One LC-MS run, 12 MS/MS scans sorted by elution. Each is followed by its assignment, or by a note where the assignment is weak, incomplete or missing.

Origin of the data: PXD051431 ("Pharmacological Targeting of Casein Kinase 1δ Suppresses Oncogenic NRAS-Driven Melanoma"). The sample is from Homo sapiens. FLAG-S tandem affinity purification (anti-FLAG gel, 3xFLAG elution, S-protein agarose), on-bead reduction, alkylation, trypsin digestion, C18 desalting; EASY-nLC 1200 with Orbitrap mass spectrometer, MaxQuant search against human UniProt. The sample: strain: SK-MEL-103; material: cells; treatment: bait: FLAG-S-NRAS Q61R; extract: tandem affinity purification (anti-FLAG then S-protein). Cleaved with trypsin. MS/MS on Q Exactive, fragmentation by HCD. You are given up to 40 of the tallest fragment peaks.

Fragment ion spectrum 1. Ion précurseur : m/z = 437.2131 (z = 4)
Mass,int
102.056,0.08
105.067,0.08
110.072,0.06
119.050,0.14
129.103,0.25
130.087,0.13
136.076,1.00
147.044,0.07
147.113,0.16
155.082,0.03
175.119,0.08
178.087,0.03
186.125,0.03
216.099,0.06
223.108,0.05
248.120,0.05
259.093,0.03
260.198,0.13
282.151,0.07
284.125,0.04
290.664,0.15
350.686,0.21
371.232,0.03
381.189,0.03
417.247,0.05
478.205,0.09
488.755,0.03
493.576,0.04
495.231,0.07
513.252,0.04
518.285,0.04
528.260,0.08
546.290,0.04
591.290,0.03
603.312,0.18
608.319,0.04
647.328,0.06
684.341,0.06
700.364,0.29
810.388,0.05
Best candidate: YSQKEDK[Carbamidomethyl]YEEEIK
Match confidence: 20%
Close rivals: YSQK[Carbamidomethyl]EDKYEEEIK (prob. 20%); YSQKE[Carbamidomethyl]DKYEEEIK (prob. 15%); [Carbamidomethyl]-YSQKEDKYEEEIK (prob. 15%)
Too few site-determining ions to place the modification firmly.
Observed mass: 1744.823 Da
Interpreted peaks (first sequence): imm Y at 136.076 | y1-H2O at 129.103 | y1 at 147.113 | y1-NH3 at 130.087 | y2 at 260.198 | y12^3 at 528.260 | imm E at 102.056 | y10^2 at 684.341 | y5 at 647.328 | internal SQ at 216.099 | a2 at 223.108 | y6 at 810.388 | y4 at 518.285 | internal EE at 259.093 | y3-H2O at 371.232

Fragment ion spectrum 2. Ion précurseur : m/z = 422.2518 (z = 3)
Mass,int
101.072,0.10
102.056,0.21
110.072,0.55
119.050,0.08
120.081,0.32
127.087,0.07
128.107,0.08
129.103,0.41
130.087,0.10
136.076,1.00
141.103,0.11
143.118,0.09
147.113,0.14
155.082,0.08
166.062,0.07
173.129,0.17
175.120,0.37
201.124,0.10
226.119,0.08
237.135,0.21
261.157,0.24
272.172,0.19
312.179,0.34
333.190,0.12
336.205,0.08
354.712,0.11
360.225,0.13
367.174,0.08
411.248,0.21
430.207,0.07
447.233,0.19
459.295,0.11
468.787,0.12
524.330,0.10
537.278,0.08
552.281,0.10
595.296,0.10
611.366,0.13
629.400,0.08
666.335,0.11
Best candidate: VTQHAVGIVVNK
Match confidence: 99%
Theoretical neutral mass: 1263.7299 Da; Intensity explained: 34%; From protein: Large ribosomal subunit protein eL21 (RPL21, P46778); Protein's organism: Homo sapiens; Observed mass: 1263.734 Da; Order taken from the database: V1-T2, H4-A5, G7-I8
Interpreted peaks: imm H at 110.072 | y1-H2O at 129.103 | y2 at 261.157 | a2 at 173.129 | y1 at 147.113 | y3 at 360.225 | y9^2 at 468.787 | y4 at 459.295 | imm Q at 101.072 | b2 at 201.124 | y1-NH3 at 130.087 | internal TQH at 367.174 | y6 at 629.400 | b5 at 537.278

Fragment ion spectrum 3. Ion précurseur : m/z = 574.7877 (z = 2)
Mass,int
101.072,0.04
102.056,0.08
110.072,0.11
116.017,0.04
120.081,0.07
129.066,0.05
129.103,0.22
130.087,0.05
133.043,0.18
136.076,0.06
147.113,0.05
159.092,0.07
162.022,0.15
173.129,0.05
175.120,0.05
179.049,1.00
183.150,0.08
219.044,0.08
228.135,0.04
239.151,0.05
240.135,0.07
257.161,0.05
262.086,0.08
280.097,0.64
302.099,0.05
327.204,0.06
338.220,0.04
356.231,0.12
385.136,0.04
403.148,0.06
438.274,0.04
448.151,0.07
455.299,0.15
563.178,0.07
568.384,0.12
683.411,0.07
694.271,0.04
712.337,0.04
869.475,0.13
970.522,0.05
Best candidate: KQVVIDGETC[Carbamidomethyl]
Match confidence: 99%
Theoretical neutral mass: 1147.5543 Da; Intensity explained: 73%; Observed mass: 1147.561 Da; Order taken from the database: K1-Q2, G7-E8
Interpreted peaks: y1 at 179.049 | y2 at 280.097 | imm C(cam) at 133.043 | b4 at 455.299 | b8 at 869.475 | b3 at 356.231 | b5 at 568.384 | imm E at 102.056 | y2-H2O at 262.086 | y5-H2O at 563.178 | b2-NH3 at 240.135 | y4-H2O at 448.151 | b6 at 683.411 | internal QVV at 327.204 | internal DGET at 403.148 | internal DGE at 302.099 | b9 at 970.522 | b2-H2O at 239.151 | b2 at 257.161 | imm Q at 101.072 | internal QV at 228.135 | b3-H2O at 338.220 | b4-NH3 at 438.274 | y6 at 694.271

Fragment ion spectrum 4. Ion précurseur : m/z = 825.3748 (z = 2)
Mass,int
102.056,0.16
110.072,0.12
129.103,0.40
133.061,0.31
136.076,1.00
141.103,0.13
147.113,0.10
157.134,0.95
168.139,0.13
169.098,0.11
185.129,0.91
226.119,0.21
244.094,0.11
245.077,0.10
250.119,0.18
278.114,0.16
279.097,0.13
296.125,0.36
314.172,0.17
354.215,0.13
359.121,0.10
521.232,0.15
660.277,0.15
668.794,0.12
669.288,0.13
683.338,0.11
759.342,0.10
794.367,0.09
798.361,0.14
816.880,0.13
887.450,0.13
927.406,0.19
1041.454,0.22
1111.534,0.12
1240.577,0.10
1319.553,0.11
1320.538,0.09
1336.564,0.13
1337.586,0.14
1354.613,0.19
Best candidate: AIEPQKEEADENYN
Match confidence: 90%
Theoretical neutral mass: 1648.7217 Da; Intensity explained: 73%; From protein: Syntaxin-4 (STX4, Q12846); Protein's organism: Homo sapiens; Observed mass: 1648.735 Da; Order taken from the database: A1-I2, P4-D10
Interpreted peaks: imm Y at 136.076 | a2 at 157.134 | b2 at 185.129 | y2 at 296.125 | y1 at 133.061 | internal PQ at 226.119 | b12 at 1354.613 | b3 at 314.172 | imm E at 102.056 | y2-H2O at 278.114 | y11-NH3^2 at 660.277 | b12-NH3 at 1337.586 | y2-NH3 at 279.097 | y11 at 1336.564 | internal PQK at 354.215 | b12-NH3^2 at 669.288 | y11^2 at 668.794 | b10 at 1111.534 | y11-NH3 at 1319.553 | internal EN at 244.094 | internal PQKEEA at 683.338 | b11 at 1240.577 | internal DE at 245.077 | internal DEN at 359.121 | b13^2 at 759.342

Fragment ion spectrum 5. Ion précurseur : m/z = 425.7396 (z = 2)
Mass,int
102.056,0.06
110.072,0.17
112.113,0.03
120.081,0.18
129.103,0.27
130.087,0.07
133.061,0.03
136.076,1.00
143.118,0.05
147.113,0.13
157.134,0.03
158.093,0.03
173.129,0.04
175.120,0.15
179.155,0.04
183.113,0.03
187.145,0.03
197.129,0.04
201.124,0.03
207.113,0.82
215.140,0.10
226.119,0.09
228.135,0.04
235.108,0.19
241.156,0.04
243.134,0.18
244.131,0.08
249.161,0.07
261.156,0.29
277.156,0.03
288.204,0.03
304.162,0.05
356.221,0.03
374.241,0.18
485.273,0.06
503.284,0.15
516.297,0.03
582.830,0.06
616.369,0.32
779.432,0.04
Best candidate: AYLEINK
Match confidence: 99%
Theoretical neutral mass: 849.4596 Da; Intensity explained: 78%; From protein: Unconventional myosin-Ib (MYO1B, O43795); Protein's organism: Homo sapiens; Observed mass: 849.465 Da; Order taken from the database: none
Interpreted peaks: imm Y at 136.076 | a2 at 207.113 | y5 at 616.369 | y2 at 261.156 | y1-H2O at 129.103 | b2 at 235.108 | y3 at 374.241 | internal LE at 243.134 | y4 at 503.284 | y1 at 147.113 | internal LE-CO at 215.140 | y2-NH3 at 244.131 | y1-NH3 at 130.087 | internal YL-CO at 249.161 | imm E at 102.056 | y4-H2O at 485.273 | internal IN at 228.135 | y6 at 779.432 | internal LEI at 356.221 | internal YL at 277.156

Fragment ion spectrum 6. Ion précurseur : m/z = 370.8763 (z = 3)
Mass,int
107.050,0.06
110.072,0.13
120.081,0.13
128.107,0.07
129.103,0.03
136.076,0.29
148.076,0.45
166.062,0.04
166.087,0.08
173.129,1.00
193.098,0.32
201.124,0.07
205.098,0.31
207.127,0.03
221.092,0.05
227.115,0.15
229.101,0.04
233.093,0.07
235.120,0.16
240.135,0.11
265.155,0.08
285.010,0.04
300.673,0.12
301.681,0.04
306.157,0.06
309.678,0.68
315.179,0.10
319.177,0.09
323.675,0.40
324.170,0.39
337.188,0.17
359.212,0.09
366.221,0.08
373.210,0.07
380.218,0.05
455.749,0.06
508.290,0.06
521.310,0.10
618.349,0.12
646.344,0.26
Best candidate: SLGTRPPHVF
Match confidence: 35%
Observed mass: 1109.607 Da
Interpreted peaks: a2 at 173.129 | y1-H2O at 148.076 | imm H at 110.072 | imm F at 120.081 | b3-H2O at 240.135 | internal GTR at 315.179 | y1 at 166.087 | y2 at 265.155 | b2 at 201.124 | y8^2 at 455.749

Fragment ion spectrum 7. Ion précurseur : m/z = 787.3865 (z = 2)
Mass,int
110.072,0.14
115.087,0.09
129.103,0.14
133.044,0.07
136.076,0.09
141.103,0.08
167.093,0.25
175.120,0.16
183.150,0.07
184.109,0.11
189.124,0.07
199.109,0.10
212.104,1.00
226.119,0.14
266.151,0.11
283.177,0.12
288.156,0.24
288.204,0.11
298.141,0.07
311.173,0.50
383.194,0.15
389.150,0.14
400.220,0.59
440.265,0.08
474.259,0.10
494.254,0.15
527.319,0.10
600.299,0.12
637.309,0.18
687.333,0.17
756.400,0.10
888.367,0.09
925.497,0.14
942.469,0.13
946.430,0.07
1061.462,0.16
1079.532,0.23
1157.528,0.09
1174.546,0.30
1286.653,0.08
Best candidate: IDC[Carbamidomethyl]VSKNEDIPNVA
Match confidence: 90%
Theoretical neutral mass: 1572.7454 Da; Intensity explained: 31%; From protein: Sodium/potassium-transporting ATPase subunit beta-3 (ATP1B3, P54709); Protein's organism: Homo sapiens; Observed mass: 1572.758 Da; Order taken from the database: I1-C3, V4-E8, P11-N12, V13-A14
Interpreted peaks: y4 at 400.220 | internal PNV at 311.173 | b10 at 1174.546 | b9 at 1061.462 | y4-NH3 at 383.194 | b3 at 389.150 | b10-NH3 at 1157.528 | b8 at 946.430 | imm C(cam) at 133.044 | y2 at 189.124

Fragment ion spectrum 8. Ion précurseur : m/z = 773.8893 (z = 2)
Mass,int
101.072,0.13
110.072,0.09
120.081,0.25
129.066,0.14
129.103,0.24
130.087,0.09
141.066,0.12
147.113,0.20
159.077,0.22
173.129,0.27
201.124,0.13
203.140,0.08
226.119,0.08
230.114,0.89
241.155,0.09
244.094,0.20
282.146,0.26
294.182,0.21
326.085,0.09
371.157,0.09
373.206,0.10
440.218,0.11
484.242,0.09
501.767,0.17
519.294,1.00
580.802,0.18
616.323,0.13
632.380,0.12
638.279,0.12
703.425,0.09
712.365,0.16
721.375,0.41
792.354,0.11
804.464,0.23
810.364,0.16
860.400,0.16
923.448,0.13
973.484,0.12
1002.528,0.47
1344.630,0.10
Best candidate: KLDGETTDLQDQIA
Match confidence: 60%
Observed mass: 1545.764 Da
Interpreted peaks: b8 at 860.400 | imm Q at 101.072 | b9 at 973.484 | b12 at 1344.630 | y2 at 203.140

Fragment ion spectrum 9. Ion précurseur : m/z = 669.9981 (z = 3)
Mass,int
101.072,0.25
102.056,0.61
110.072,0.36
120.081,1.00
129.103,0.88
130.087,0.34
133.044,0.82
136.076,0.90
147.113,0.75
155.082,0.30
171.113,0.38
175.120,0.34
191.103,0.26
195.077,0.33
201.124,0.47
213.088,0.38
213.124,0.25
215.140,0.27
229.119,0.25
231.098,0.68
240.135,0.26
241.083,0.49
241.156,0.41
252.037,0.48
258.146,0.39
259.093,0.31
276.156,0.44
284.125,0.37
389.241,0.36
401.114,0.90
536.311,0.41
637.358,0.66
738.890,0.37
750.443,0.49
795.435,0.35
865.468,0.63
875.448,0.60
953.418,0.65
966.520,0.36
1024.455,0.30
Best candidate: EEC[Carbamidomethyl]LRPGEATDLTFLEK
Match confidence: 99%
Theoretical neutral mass: 2006.9619 Da; Intensity explained: 76%; From protein: Unconventional myosin-Ic (MYO1C, O00159); Protein's organism: Homo sapiens; Observed mass: 2006.972 Da; Order taken from the database: R5-A9
Interpreted peaks: imm F at 120.081 | b3-H2O at 401.114 | y1-H2O at 129.103 | imm C(cam) at 133.044 | y1 at 147.113 | a2 at 231.098 | y5 at 637.358 | b8-H2O at 953.418 | y7 at 865.468 | a1 at 102.056 | y15^2 at 875.448 | y6 at 750.443 | b2-H2O at 241.083 | internal DL-CO at 201.124 | y2 at 276.156 | y4 at 536.311 | y2-H2O at 258.146 | internal PGE at 284.125 | y13^2 at 738.890 | y3 at 389.241 | y8 at 966.520 | y14^2 at 795.435 | y1-NH3 at 130.087 | b2 at 259.093 | b9-H2O at 1024.455 | internal PG at 155.082 | internal LT at 215.140 | internal DL at 229.119

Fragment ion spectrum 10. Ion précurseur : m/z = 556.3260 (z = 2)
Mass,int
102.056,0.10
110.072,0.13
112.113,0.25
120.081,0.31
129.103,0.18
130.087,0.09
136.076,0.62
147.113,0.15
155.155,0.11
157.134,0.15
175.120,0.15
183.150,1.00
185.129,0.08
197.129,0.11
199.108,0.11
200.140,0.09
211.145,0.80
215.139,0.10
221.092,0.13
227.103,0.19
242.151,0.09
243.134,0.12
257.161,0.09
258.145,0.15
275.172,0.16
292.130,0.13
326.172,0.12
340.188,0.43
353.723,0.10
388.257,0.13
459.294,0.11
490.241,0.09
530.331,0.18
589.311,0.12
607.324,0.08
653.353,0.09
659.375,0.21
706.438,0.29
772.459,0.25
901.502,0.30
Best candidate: LPEELAALQK
Match confidence: 95%
Close rivals: LPELEAALQK (prob. 5%)
The order of two neighbouring residues is in doubt.
Theoretical neutral mass: 1110.6285 Da; Intensity explained: 63%; From protein: Protein flightless-1 homolog (FLII, Q13045); Protein's organism: Homo sapiens; Observed mass: 1110.637 Da; Order taken from the database: L1-P2, E4-L5
Interpreted peaks (first sequence): a2 at 183.150 | b2 at 211.145 | b3 at 340.188 | y8 at 901.502 | y7 at 772.459 | internal PE at 227.103 | y1-H2O at 129.103 | y5 at 530.331 | y2 at 275.172 | internal LA-CO at 157.134 | y1 at 147.113 | y2-NH3 at 258.145 | y3 at 388.257 | internal EL at 243.134 | y4 at 459.294 | internal PE-CO at 199.108 | internal EL-CO at 215.139 | imm E at 102.056 | internal LQ at 242.151 | b6 at 653.353 | y1-NH3 at 130.087 | y2-H2O at 257.161 | internal LA at 185.129

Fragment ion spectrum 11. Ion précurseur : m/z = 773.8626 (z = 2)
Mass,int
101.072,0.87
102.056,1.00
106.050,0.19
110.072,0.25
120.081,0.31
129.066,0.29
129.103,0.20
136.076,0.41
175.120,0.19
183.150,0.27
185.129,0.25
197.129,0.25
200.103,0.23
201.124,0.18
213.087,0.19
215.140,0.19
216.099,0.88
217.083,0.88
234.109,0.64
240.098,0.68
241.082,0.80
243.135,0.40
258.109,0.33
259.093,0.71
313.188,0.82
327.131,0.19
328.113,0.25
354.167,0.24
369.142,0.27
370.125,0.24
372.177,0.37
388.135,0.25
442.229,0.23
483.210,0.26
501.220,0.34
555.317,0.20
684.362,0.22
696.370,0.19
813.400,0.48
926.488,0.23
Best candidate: IAQLEEELEEEQS
Match confidence: 99%
Theoretical neutral mass: 1545.7046 Da; Intensity explained: 54%; From protein: Myosin-10 (MYH10, P35580); Protein's organism: Homo sapiens; Observed mass: 1545.711 Da; Order taken from the database: I1-A2, L4-E5
Interpreted peaks: imm E at 102.056 | y2-H2O at 216.099 | y2-NH3 at 217.083 | imm Q at 101.072 | b3 at 313.188 | y2 at 234.109 | b7 at 813.400 | internal LEE at 372.177 | internal LEEE at 501.220 | internal EEE at 388.135 | b2 at 185.129 | internal EEE-H2O at 370.125 | internal LEE-H2O at 354.167 | b8 at 926.488 | internal AQLE at 442.229 | b6 at 684.362 | b5 at 555.317 | y1 at 106.050

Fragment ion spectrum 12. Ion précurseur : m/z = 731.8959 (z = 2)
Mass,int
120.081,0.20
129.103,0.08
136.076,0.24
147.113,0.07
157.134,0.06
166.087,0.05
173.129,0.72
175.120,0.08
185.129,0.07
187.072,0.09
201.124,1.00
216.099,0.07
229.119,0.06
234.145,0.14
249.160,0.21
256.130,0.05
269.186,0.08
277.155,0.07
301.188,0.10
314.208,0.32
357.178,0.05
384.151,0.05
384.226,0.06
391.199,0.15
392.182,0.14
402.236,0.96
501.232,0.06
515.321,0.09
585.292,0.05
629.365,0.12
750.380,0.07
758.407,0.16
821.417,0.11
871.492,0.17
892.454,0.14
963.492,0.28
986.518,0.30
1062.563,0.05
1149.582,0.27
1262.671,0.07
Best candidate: SLLYDLENLPASK
Match confidence: 99%
Theoretical neutral mass: 1461.7715 Da; Intensity explained: 75%; From protein: Actin-related protein 2/3 complex subunit 2 (ARPC2, O15144); Protein's organism: Homo sapiens; Observed mass: 1461.777 Da; Order taken from the database: S1-L2, P10-A11
Interpreted peaks: b2 at 201.124 | y4 at 402.236 | a2 at 173.129 | b3 at 314.208 | y9 at 986.518 | y10 at 1149.582 | imm Y at 136.076 | internal LY-CO at 249.160 | y8 at 871.492 | y7 at 758.407 | internal LYD at 392.182 | y2 at 234.145 | y6 at 629.365 | y5 at 515.321 | y1-H2O at 129.103 | y1 at 147.113 | y11 at 1262.671 | internal LY at 277.155 | y4-H2O at 384.226 | internal DL at 229.119 | internal PAS at 256.130 | internal LEN at 357.178